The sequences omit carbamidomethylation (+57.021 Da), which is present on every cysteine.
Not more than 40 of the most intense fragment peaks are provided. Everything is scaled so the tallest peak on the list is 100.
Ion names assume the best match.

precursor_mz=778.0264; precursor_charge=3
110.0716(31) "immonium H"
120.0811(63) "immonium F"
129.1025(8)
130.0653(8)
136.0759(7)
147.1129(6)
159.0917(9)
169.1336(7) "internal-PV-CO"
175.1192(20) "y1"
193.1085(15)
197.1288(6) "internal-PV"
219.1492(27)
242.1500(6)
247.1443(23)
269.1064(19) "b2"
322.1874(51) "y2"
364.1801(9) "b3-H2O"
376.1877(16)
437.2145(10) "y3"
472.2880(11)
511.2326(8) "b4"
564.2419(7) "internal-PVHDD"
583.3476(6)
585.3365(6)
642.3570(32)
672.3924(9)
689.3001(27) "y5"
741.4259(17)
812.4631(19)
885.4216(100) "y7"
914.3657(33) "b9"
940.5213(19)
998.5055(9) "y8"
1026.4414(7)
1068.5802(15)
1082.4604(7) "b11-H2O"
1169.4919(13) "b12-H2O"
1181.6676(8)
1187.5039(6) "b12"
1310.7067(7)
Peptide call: HMLESSGGDVSSFIPVHDDFR [0.99]
Error: -0.7 ppm
Share of listed intensity explained: 60%
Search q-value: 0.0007
Precursor neutral mass: 2331.057 Da

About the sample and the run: The study's record names Spodoptera frugiperda and Trichoplusia ni. Conditions of this sample: strain: Sf21; material: cells; extract: tryptic peptides, high pH reversed-phase prefractionated; method: MaxQuant Andromeda peak list, HCD FTMS. The protease here was trypsin. Fragment m/z values are singly charged equivalents where a charge could be assigned, and as recorded otherwise.